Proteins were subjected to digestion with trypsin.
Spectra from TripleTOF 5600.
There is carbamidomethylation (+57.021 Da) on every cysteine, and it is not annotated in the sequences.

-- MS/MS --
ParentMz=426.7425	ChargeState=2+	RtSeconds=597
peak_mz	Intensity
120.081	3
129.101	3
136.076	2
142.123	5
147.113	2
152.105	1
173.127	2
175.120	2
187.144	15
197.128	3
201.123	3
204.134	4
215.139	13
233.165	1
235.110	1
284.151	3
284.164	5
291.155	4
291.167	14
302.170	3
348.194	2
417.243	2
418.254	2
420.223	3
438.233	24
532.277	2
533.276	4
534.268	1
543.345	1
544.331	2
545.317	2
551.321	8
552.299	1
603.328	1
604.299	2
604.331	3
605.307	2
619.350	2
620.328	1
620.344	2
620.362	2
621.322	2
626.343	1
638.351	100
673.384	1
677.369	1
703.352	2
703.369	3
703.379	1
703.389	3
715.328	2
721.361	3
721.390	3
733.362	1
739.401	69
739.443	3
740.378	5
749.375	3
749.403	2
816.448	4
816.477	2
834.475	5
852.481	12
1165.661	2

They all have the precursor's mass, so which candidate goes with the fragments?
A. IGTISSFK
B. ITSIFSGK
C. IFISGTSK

It is B, ITSIFSGK. b and y ions matched to peaks: 3 for A, 9 for B and 3 for C.

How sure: 90%
Assigned peaks: 120.081: F immonium, 129.101: y1-H2O, 147.113: y1, 173.127: int(SI-CO), 187.144: a2, 197.128: b2-H2O, 201.123: int(SI), 204.134: y2, 215.139: b2, 235.110: int(FS), 284.164: b3-H2O, 291.167: y3, 302.170: b3, 348.194: int(SIF), 420.223: y4-H2O, 438.233: y4, 551.321: y5, 620.344: y6-H2O, 621.322: y6-NH3, 638.351: y6, 721.390: y7-H2O, 739.401: y7, 852.481: prec